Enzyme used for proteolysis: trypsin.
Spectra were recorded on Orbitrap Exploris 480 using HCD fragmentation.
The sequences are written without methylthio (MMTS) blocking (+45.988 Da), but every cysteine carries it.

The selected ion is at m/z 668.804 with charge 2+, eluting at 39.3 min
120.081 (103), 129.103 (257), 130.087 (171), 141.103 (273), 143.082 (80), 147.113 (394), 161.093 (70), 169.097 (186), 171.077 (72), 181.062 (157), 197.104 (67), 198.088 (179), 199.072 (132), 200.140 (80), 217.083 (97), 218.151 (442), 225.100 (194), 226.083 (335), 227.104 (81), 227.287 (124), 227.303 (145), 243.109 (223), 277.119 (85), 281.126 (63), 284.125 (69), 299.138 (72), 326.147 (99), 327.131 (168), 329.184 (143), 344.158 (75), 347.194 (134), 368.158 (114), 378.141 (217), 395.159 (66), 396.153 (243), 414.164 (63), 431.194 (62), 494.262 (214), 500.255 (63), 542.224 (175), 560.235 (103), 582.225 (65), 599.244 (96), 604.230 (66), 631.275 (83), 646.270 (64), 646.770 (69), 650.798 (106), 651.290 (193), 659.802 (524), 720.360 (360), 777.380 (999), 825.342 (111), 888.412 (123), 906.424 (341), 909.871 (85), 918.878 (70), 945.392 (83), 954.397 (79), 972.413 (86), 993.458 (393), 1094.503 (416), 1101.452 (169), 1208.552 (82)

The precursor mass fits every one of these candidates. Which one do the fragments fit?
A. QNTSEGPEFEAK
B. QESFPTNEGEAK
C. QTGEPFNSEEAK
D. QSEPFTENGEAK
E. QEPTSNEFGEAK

A, QNTSEGPEFEAK. Matches (b and y ions) = 14 for A, 4 for B, 4 for C, 4 for D and 4 for E.

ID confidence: very strong, 99%
Peak assignments:
120.08,imm. F
129.10,y1-H2O
130.09,y1-NH3
147.11,y1
199.07,int SE-H2O
200.14,y2-H2O
217.08,int SE
218.15,y2
225.10,b2-H2O
226.08,b2-NH3
227.10,int PE
243.11,b2
277.12,int EF
284.13,int EGP
326.15,b3-H2O
327.13,b3-NH3
329.18,y3-H2O
344.16,b3
347.19,y3
414.16,b4-NH3
431.19,b4
494.26,y4
542.22,b5-H2O
560.24,b5
599.24,b6-H2O
659.80,parent-H2O^2
720.36,y6
777.38,y7
825.34,b8-H2O
888.41,y8-H2O
906.42,y8
972.41,b9-H2O
993.46,y9
1094.50,y10
1101.45,b10-H2O
1208.55,y11